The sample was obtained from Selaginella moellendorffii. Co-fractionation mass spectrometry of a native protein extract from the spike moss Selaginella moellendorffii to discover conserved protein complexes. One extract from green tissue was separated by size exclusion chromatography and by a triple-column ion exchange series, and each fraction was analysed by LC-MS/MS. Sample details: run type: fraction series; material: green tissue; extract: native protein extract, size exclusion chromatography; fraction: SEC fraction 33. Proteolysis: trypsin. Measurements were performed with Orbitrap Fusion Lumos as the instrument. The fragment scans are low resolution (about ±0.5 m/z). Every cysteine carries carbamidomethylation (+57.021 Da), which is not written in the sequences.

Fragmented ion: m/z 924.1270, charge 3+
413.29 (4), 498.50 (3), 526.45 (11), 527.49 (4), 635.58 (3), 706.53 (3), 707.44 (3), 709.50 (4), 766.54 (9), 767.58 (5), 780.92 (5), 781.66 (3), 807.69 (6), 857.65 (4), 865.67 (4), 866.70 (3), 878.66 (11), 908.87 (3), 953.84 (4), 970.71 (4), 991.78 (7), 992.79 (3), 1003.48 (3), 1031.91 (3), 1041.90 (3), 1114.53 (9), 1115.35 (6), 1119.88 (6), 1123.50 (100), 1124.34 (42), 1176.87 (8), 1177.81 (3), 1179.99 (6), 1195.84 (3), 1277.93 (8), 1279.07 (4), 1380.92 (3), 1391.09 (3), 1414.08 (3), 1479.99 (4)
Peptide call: GLELIPSENFTSTSVMQAVGSIM[+15.9949]TNK, probability 90%
Modified residues: oxidation on M23 | Formula: C118H196N30O42S2 | Monoisotopic mass: 2769.3565 Da | Precursor error: +1.0 ppm | Matched intensity: 52% | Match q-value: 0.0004
Marked peaks: y21++ 1123.50; b5 526.45; y7 766.54; y12-NH3 1277.93; y22++ 1179.99; y7 iso1 767.58; y8 865.67; y12-NH3 iso1 1279.07; y6 709.50; b4 413.29; b5 iso1 527.49; a5 498.50; y8 iso1 866.70; y11 1195.84